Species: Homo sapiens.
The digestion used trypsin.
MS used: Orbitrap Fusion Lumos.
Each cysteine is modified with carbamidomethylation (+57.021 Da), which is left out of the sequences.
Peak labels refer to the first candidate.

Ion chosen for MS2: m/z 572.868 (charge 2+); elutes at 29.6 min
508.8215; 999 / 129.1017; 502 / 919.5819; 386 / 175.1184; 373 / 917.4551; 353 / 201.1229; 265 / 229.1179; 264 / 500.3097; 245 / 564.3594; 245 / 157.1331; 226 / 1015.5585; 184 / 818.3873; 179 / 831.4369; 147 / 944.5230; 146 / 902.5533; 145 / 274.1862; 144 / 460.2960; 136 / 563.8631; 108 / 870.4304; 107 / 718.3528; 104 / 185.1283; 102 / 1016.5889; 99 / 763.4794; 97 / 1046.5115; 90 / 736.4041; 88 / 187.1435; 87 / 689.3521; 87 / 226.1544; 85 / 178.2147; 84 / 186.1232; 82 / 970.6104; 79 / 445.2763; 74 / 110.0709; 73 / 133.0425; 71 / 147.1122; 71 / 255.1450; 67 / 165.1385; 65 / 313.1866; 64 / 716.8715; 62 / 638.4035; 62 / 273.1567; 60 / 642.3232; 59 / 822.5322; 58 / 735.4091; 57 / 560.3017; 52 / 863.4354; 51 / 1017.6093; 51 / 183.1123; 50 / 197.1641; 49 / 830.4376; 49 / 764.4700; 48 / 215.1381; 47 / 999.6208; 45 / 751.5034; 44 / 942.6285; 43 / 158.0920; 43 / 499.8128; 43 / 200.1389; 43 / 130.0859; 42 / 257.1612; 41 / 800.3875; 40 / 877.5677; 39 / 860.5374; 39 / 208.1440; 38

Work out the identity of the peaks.
y1	175.1184
y5	638.4035
y6	751.5034
y7	822.5322
y8	919.5819
y8(2+)	460.2960
y9(2+)	508.8215
b2	226.1544
b9	970.6104
y1-NH3	158.0920
y8-NH3	902.5533
y9-NH3	999.6208
y9-NH3(2+)	500.3097
b2-H2O	208.1440
a9	942.6285
precursor-H2O(2+)	563.8631
precursor-NH3(2+)	564.3594

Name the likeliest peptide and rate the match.
KPPALPRPIR
Match probability: 0.99

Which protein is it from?
Retinaldehyde dehydrogenase 3 (ALDH1A3, P47895), residues 16 to 25.

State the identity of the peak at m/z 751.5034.
Identity of m/z 751.5034: y6 - the last 6 residues (LPRPIR), charge 1+.

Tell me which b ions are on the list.
b2 and b9.

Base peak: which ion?
That peak, m/z 508.8215, is y9(2+): the last 9 residues (PPALPRPIR), charge 2+.